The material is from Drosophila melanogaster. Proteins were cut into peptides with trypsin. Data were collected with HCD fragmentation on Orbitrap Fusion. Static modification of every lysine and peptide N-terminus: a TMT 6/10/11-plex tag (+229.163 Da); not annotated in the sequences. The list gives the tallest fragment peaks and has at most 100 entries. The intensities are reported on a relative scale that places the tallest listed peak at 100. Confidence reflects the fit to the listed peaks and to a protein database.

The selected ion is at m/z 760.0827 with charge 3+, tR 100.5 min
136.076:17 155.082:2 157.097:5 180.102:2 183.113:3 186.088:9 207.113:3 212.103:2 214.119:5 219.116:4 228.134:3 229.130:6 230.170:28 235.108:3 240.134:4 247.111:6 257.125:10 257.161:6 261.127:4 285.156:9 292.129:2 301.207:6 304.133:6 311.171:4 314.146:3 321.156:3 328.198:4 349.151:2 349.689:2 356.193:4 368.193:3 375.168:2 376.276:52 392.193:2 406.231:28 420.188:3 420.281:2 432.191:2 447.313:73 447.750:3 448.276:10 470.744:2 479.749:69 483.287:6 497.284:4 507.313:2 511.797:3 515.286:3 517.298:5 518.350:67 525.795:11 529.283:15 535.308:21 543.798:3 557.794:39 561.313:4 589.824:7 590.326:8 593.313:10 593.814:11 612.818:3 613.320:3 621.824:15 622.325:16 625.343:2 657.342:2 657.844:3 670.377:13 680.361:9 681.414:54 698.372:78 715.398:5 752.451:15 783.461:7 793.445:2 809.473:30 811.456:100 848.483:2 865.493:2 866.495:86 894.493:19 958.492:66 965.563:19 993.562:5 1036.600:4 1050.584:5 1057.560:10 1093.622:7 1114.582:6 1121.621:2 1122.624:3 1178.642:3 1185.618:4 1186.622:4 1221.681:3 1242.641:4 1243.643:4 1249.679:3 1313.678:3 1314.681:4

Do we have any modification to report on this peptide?
Yes, the peptide is modified: oxidation on M6.

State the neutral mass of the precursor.
Subtract 1.00728 from the m/z and multiply the result by 3: 2277.226 Da.

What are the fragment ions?
136.076 [Y immonium], 157.097 [internal-VG], 186.088 [internal-GAG], 207.113 [internal-FS-28], 214.119 [internal-VGG], 219.116 [internal-M(ox)V-28], 228.134 [internal-VGA], 230.170 [tag ion], 235.108 [internal-FS], 247.111 [internal-M(ox)V], 257.125 [internal-GAGA], 261.127 [internal-LM(ox)], 285.156 [internal-VGAG], 292.129 [internal-GAY], 301.207 [b1], 304.133 [internal-M(ox)VG], 349.151 [internal-GGAY], 375.168 [internal-M(ox)VGA], 376.276 [y1], 420.281 [a2], 447.313 [y2], 448.276 [b2], 483.287 [y8^2], 507.313 [a3], 517.298 [b3-18], 518.350 [y3], 535.308 [b3], 670.377 [a4], 680.361 [b4-18], 681.414 [y4], 698.372 [b4], 752.451 [y5], 783.461 [a5], 793.445 [b5-18], 809.473 [y6], 811.456 [b5], 866.495 [y7], 894.493 [b6-64], 958.492 [b6], 965.563 [y8], 993.562 [b7-64], 1036.600 [y9], 1050.584 [b8-64], 1057.560 [b7], 1093.622 [y10], 1114.582 [b8], 1121.621 [b9-64], 1122.624 [b9-64+i], 1178.642 [b10-64], 1185.618 [b9], 1186.622 [b9+i], 1221.681 [y12], 1242.641 [b10], 1243.643 [b10+i], 1249.679 [b11-64], 1313.678 [b11], 1314.681 [b11+i]

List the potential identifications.
AFSYLM(ox)VGAGAVGGAYAAK (99%)

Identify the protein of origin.
Cytochrome b-c1 complex subunit Rieske, mitochondrial (RFeSP, Q9VQ29), residues 68 to 86; it is shared, with other genes numbering 1.

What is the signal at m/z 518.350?
The peak at m/z 518.350 is assigned to y3, which represents the last 3 residues (AAK), charge 1+.

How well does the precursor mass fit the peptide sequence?
Since the calculated m/z is 760.0817, the error works out to +1.3 ppm.

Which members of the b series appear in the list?
b1, b2, b3, b4, b5, b6, b7, b8, b9, b10 and b11.